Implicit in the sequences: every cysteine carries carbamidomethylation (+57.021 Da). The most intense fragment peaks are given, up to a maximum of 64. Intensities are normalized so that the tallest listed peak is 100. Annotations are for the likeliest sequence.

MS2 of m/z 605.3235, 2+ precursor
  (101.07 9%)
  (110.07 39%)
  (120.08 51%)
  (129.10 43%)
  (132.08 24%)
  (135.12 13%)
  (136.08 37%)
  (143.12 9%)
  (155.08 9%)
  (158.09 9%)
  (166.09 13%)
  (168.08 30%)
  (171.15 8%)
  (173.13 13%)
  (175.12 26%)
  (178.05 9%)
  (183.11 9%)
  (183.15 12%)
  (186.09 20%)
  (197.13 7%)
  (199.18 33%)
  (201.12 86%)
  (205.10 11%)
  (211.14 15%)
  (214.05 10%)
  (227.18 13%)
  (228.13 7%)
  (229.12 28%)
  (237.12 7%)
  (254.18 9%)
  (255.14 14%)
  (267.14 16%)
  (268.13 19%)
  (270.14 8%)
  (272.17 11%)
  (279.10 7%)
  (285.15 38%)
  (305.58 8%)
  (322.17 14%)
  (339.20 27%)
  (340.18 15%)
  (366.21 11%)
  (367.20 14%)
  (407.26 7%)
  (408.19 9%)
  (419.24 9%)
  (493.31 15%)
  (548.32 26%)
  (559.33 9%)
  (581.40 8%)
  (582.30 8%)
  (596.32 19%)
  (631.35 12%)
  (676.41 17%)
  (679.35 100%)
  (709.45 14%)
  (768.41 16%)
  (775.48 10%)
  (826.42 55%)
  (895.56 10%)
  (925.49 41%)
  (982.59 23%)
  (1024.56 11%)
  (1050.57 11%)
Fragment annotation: 175.12 is y1+ +R, 272.17 is y2+ +P, 419.24 is y3+ +F, 582.30 is y4+ +Y, 679.35 is y5+ +P, 340.18 is y5++, 826.42 is y6+ +F, 925.49 is y7+ +V, 1024.56 is y8+ +V, 186.09 is b2+ +QG, 285.15 is b3+ +V, 255.14 is y2-NH3+, 168.08 is b2-H2O+, 267.14 is b3-H2O+, 268.13 is b3-NH3+, 366.21 is b4-H2O+, 367.20 is b4-NH3+, 101.07 is a1+, 158.09 is a2+, 596.32 is parent-H2O++, 408.19 is internal-FPY, 120.08 is imm(F), 136.08 is imm(Y)
Likeliest peptide: QGVVFPYFPR - 99%
Modified residues: none | Molecular formula: C60H84N14O13 | Calculated mass: 1208.6342 Da | Source protein: Hyaluronan and proteoglycan link protein 1 (Hapln1, Q9QUP5) | Protein positions: 159-168 | Species: Mus musculus | Precursor neutral mass: 1208.632 Da | Cleavage: one end was not made by the enzyme | Residues the ladder does not order: Q1-G2

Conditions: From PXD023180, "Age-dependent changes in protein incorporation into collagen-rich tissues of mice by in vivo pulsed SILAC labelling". Source organism: Mus musculus. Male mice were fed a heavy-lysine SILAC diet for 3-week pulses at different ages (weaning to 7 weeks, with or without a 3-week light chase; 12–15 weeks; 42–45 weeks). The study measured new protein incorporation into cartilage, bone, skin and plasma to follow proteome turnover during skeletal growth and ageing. Recorded for this sample: treatment: pulsed SILAC heavy lysine diet. Peptides were generated by digestion with trypsin. How were the ions fragmented? By HCD.